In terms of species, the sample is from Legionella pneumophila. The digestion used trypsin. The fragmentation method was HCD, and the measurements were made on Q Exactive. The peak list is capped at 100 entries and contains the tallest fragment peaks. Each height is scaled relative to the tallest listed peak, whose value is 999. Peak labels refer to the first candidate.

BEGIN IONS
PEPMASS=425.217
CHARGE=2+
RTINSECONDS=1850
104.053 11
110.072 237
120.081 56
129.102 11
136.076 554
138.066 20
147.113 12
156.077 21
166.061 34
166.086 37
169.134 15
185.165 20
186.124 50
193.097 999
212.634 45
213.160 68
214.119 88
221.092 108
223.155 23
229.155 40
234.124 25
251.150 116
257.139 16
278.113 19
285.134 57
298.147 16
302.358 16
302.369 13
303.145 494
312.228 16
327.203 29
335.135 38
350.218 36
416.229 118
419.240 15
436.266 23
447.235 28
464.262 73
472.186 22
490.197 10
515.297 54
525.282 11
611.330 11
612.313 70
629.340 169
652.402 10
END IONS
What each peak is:
* 166.086 = y(1) +F
* 303.145 = y(2) +H
* 416.229 = y(3) +I
* 515.297 = y(4) +V
* 629.340 = y(5) +N
* 221.092 = b(2) +GY
* 335.135 = b(3) +N
* 285.134 = y(2)-H2O
* 612.313 = y(5)-NH3
* 193.097 = a(2)
* 185.165 = internal VI-CO
* 186.124 = internal NV-CO
* 213.160 = internal VI
* 214.119 = internal NV
* 223.155 = internal IH-CO
* 251.150 = internal IH
* 278.113 = internal YN
* 327.203 = internal NVI
* 350.218 = internal VIH
* 464.262 = internal NVIH
* 110.072 = imm H
* 120.081 = imm F
* 136.076 = imm Y
Match: GYNVIHF 0.98
Modifications: none | Formula: C41H56N10O10 | Backbone bonds with an ion: 5 of 6 | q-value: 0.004 | Observed mass: 848.419 Da | Cleavage: one end was not made by the enzyme | Stretches of unproven order: G1-Y2